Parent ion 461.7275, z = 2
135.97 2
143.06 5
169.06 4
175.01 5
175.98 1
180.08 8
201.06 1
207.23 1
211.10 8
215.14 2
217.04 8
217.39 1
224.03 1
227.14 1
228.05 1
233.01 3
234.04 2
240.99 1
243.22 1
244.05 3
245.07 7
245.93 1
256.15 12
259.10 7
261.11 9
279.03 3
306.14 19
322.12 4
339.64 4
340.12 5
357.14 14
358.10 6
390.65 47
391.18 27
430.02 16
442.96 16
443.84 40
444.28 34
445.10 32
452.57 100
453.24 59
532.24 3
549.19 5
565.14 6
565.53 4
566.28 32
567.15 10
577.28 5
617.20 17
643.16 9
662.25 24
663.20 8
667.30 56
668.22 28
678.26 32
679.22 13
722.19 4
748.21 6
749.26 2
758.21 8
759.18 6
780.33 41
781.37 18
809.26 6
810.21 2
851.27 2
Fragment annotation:
ion	m/z
y1+	175.01
a2+	217.04
b2+	245.07
y2+	322.12
y5++	339.64
b3-H2O+	340.12
precursor-H2O++	452.57
y4+	565.14
y5+	678.26
y5+ isotope	679.22
b6+	748.21
b6+ isotope	749.26
y6+	809.26
y6+ isotope	810.21
Sequence: IMLQDM[+15.9949]R
Conf.: 50%
Lower-ranked matches: IM[+15.9949]LQDMR [45%]
The site of the modification is ambiguous.
Source protein: General transcription and DNA repair factor IIH subunit TFB2 (TFB2, Q02939) | Observed mass: 921.440 Da

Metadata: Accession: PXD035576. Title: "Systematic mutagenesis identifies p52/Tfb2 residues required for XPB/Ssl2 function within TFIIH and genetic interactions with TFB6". Taxon: Saccharomyces cerevisiae. Recorded for this sample: material: Rad3-protein A immunoprecipitate (TFIIH) from whole-cell extract; medium: CSM minus leucine; extract: IgG pull-down, TEV elution, trypsin digest. Cleaved with trypsin. Instrument | Orbitrap Eclipse. Low-resolution MS/MS; allow 0.5 m/z on fragment masses.